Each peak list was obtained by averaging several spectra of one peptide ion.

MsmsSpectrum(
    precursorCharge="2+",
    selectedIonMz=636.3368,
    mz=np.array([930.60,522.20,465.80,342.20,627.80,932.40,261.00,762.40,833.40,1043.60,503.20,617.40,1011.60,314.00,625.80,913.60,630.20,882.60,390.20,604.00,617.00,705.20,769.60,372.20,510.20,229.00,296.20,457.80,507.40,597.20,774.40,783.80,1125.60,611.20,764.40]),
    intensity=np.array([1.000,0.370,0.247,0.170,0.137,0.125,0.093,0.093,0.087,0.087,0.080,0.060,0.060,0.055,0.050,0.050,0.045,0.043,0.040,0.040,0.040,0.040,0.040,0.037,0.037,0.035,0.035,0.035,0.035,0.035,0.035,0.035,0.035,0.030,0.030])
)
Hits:
1. IDIPAGAMLENK - firm, 99%
Modified residues: none
Elemental formula: C55H94N14O18S
Monoisotopic mass: 1270.6591 Da
Intensity explained: 77%
Bonds covered: 9 of 11
Order taken from the database: I1-D2, A7-M8
Peak assignments: b2 at 229.00, y2 at 261.00, b3 at 342.20, y3-H2O at 372.20, y3 at 390.20, y9++ at 465.80, y4 at 503.20, b5 at 510.20, y10++ at 522.20, y5-NH3 at 617.40, y6 at 705.20, y7 at 762.40, b8 at 769.60, y8 at 833.40, b9 at 882.60, y9 at 930.60, b10 at 1011.60, y10 at 1043.60, b11 at 1125.60

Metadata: The specimen is from Danio rerio. Fragment ions were generated by CID. Fragment tolerance: 0.5 m/z.